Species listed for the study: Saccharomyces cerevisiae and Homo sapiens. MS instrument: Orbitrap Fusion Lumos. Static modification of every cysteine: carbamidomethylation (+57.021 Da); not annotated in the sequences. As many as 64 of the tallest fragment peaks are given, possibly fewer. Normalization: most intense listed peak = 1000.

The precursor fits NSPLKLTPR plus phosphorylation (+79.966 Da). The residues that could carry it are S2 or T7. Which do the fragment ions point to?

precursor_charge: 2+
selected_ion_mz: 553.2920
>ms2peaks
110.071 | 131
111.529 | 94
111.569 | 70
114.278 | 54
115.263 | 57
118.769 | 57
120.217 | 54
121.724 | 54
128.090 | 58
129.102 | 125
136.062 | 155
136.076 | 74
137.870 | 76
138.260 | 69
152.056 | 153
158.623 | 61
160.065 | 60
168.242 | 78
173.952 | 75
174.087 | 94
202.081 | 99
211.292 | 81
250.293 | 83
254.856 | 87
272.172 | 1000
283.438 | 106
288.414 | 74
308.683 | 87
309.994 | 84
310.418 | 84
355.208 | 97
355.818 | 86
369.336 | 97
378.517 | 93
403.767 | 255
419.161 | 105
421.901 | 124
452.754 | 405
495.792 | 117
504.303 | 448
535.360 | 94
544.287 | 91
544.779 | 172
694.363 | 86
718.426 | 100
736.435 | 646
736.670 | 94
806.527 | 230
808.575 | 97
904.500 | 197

The site is T7, that is, NSPLKLT[Phospho]PR. Judged by b2 at 202.081, y7^2 at 452.754 and y7 at 904.500, the fit is to T7 and not to S2.

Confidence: very high, 99%
Assignments: 272.172 y2 +PR, 694.363 y5 +KLT[Phospho], 904.500 y7 +PL, 452.754 y7^2, 202.081 b2 +NS, 355.208 y3-H3PO4, 806.527 y7-H3PO4, 403.767 y7-H3PO4^2, 736.435 b7-H3PO4, 174.087 a2, 504.303 p-H3PO4^2, 544.287 p-H2O^2, 544.779 p-NH3^2